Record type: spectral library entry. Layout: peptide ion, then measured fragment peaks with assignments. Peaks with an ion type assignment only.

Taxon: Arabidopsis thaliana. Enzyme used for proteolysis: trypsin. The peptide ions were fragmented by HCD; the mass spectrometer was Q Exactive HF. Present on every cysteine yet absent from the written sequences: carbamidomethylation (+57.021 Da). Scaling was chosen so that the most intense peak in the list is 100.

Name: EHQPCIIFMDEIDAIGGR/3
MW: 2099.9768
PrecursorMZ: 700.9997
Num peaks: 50
102.055 3 a1+
104.053 13 Imm-M
120.081 47 Imm-F
175.119 5 y1+
217.082 4 DE-CO internal
232.141 6 y2+
233.165 5 IF-CO internal
245.077 18 DE internal
247.075 8 MD internal
251.121 14 FM-CO internal
258.092 3 PC internal
261.161 7 IF internal
267.109 11 b2+
272.136 4 y3-NH3+
279.116 8 FM internal
289.162 43 y3+
300.156 3 IDA internal
326.628 4 b5++
358.162 4 DEI internal
371.177 7 PCI internal
376.117 10 MDE internal
377.160 7 b3-H2O+
383.170 9 b6++
394.143 21 FMD internal
395.169 32 b3+
402.246 28 y4+
439.715 7 b7++
473.283 50 y5+
484.260 6 PCII internal
507.226 4 IFMD internal
513.246 12 b8++
523.186 7 FMDE internal
588.310 100 y6+
634.242 5 b5-H2O+
652.253 16 b5+
737.342 4 a6+
747.324 7 b6-H2O+
765.336 37 b6+
812.428 5 y8-H2O+
830.437 26 y8+
860.406 10 b7-H2O+
878.419 46 b7+
945.464 54 y9+
1007.481 5 b8-H2O+
1025.486 19 b8+
1076.503 30 y10+
1156.531 5 b9+
1223.570 28 y11+
1271.557 5 b10+
1400.587 6 b11+
Reliability: very high

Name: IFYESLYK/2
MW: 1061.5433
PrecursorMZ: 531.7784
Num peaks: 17
120.081 89 Imm-F
129.103 30 y1-H2O+
130.087 9 y1-NH3+
136.076 40 Imm-Y
147.113 18 y1+
201.123 6 SL internal
233.165 96 a2+
261.161 26 b2+
293.113 8 YE internal
310.177 26 y2+
362.135 6 YES-H2O internal
380.146 9 YES internal
493.234 4 YESL internal
510.294 20 y4+
639.339 16 y5+
802.399 100 y6+
949.465 48 y7+
Reliability: very high

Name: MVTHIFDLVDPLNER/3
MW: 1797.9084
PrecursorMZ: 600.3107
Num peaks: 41
104.053 5 Imm-M
110.072 4 Imm-H
120.081 9 Imm-F
175.119 9 y1+
183.149 5 PL-CO internal
185.092 4 DP-CO internal
201.123 4 VT internal
203.121 7 a2+
211.143 3 PL internal
213.087 3 DP internal
215.102 5 VD internal
228.134 3 LN internal
229.118 3 DL internal
231.116 2 b2+
239.114 4 TH internal
304.162 4 y2+
314.674 36 y5++
325.187 3 PLN internal
328.186 3 DLV internal
338.181 1 VTH internal
352.197 3 THI internal
372.189 6 y6++
401.177 3 y3-NH3+
418.204 17 y3+
422.704 4 b7++
469.222 10 b4+
479.249 1 b8++
513.245 3 HIFD internal
531.289 17 y4+
554.310 5 a5+
582.308 15 b5+
611.319 4 y5-NH3+
628.342 100 y5+
725.354 1 y6-H2O+
729.374 3 b6+
743.368 34 y6+
844.402 34 b7+
929.490 4 a8+
939.471 3 b8-H2O+
957.485 26 b8+
1171.578 2 b10+
Reliability: very high

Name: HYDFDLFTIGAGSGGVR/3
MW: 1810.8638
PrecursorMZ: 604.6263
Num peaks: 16
110.072 74 Imm-H
120.081 84 Imm-F
136.076 18 Imm-Y
171.113 4 IG internal
175.118 9 y1+
301.127 5 b2+
475.263 5 y5+
520.231 6 b8++
532.282 32 y6+
660.342 100 y8+
678.251 16 b5+
773.421 22 y9+
791.330 34 b6+
938.408 18 b7+
1021.443 17 b8-H2O+
1039.451 15 b8+
Reliability: very high